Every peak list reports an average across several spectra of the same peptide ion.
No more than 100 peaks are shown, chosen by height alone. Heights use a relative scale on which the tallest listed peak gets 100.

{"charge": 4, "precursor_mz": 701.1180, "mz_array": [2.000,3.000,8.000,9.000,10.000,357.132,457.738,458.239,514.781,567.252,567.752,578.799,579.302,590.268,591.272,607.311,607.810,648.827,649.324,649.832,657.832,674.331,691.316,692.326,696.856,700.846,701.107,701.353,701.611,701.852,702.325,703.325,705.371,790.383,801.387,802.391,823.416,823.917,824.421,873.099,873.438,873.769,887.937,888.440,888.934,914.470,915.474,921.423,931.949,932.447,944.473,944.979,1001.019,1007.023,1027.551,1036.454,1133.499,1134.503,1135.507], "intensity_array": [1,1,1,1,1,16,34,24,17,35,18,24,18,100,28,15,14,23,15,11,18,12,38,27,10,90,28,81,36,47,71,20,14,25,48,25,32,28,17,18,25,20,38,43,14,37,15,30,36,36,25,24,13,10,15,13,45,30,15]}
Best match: ALNEHHVLLEGTLLKPN[Deamidated]MVTPGSDSK (0.99)
Calculated monoisotopic mass: 2800.4429 Da; Taxon: Zea mays
Ions assigned: 357.132: internal PGSD, 457.738: b8 2+, 458.239: b8 2+ isotope, 567.252: y11 2+, 567.752: y11 2+ isotope, 578.799: b10 2+, 579.302: b10 2+ isotope, 590.268: y6, 591.272: y6 isotope, 607.311: b11 2+, 607.810: b11 2+ isotope, 648.827: b12-H2O 2+, 649.324: b12-H2O 2+ isotope, 649.832: b12-H2O 2+ 2nd isotope, 657.832: b12 2+, 691.316: y7, 692.326: y7 isotope, 696.856: prec-NH3 4+, 701.107: prec 4+, 701.353: prec 4+ isotope, 701.611: prec 4+ 2nd isotope, 701.852: prec 4+ 3rd isotope, 705.371: b13-H2O 2+, 790.383: y8, 801.387: b7, 802.391: b7 isotope, 823.416: y16 2+, 823.917: y16 2+ isotope, 824.421: y16 2+ 2nd isotope, 873.099: y24 3+, 873.438: y24 3+ isotope, 873.769: y24 3+ 2nd isotope, 887.937: y17 2+, 888.440: y17 2+ isotope, 888.934: y17 2+ 2nd isotope, 914.470: b8, 915.474: b8 isotope, 921.423: y9, 944.473: y18 2+, 944.979: y18 2+ isotope, 1001.019: y19 2+, 1027.551: b9, 1036.454: y10, 1133.499: y11, 1134.503: y11 isotope, 1135.507: y11 2nd isotope

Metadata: The biological source of the sample is Zea mays. The spectra were recorded with CID fragmentation.